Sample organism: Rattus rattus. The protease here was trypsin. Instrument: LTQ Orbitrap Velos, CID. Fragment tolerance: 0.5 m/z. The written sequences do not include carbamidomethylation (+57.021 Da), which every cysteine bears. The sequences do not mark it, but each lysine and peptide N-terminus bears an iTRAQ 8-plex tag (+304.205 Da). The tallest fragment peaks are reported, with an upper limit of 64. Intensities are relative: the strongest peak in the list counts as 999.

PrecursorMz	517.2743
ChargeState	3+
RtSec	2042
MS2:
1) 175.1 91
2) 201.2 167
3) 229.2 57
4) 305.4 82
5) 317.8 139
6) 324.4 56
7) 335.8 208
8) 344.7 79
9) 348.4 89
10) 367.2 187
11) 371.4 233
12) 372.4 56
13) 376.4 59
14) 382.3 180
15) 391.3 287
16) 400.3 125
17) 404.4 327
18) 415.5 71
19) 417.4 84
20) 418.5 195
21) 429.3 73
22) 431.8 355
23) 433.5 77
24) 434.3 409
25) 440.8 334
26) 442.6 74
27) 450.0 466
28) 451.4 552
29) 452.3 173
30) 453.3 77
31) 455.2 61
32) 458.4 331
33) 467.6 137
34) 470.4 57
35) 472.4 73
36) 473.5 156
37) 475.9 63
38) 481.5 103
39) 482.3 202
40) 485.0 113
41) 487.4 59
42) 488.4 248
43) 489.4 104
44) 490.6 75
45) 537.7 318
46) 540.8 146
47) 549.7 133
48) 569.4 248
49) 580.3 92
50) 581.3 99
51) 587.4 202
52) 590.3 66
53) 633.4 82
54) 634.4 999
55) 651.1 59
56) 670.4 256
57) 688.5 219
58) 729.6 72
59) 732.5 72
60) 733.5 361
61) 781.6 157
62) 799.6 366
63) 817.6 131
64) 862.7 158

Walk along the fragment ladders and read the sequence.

Precursor at m/z 517.2743 and 3+, hence neutral mass 1548.801 Da.

Start at 19.018 (water plus a proton) and follow the y series from the C-terminus:
y1 175.1: +156.1 = R
y3 371.4: +196.3 = a gap, perhaps P + V
y4 458.4: +87.0 = S
y5 587.4: +129.0 = E
y7 817.6: +230.2 = a gap, perhaps D + D, or E + T, or M + V
Delta (MH+ - last y): 732.2 = a gap (residues unknown)

b series (read from the N-terminus; start 1.007, a proton):
b1 434.3: +433.3 = E with the terminal +304.21
b3 634.4: +200.1 = a gap, perhaps A + E, or L/I + S, or T + V
b4 733.5: +99.1 = V
b5 862.7: +129.2 = E

Given the precursor mass, the b ion at 862.7 and the y ion at 587.4 break bonds that are 100.7 apart: T

What the steps support is E[200.1]VETES[196.3]R; they leave the rest open.

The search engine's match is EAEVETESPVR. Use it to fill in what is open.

AE weighs 200.080, for the gap of 200.1.
PV weighs 196.121, for the gap of 196.3.
Peptide mass: 1548.794 Da (calculated).

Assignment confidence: fairly confident, 90%
Marked peaks: y1 175.1 | y6-H2O++ 335.8 | y3 371.4 | y3 iso1 372.4 | y7-H2O++ 400.3 | b5++ 431.8 | b1 434.3 | y4 458.4 | b6-H2O++ 473.5 | b6++ 482.3 | b2-H2O 487.4 | y5-H2O 569.4 | b8-H2O++ 581.3 | y5 587.4 | b8++ 590.3 | b3 634.4 | y6-H2O 670.4 | y6 or b10++ 688.5 | b4 733.5 | y7 817.6 | b5 862.7